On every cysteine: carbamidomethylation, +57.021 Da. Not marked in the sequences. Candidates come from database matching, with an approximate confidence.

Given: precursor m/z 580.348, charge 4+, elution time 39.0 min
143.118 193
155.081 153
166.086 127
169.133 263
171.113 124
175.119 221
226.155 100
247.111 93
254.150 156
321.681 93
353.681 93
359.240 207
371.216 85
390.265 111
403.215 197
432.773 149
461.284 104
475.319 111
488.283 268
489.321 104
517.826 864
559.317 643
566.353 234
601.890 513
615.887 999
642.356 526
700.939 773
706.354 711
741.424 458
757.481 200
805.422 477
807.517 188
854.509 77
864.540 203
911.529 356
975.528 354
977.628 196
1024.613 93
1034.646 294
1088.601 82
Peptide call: KLSKYSNPVAVIITQLTITTK
Chance of being right: 0.60
Competing matches: other - 0.40
Peak annotations:
- y(10)++, 566.353
- y(11)++, 615.887
- y(13)++, 700.939
- b(10)+, 1088.601

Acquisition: The sample was taken from Homo sapiens. TurboID streptavidin pull-down gel bands; reduction, alkylation, in-gel trypsin digestion. The digesting enzyme was trypsin. MS2 fragmentation method: HCD.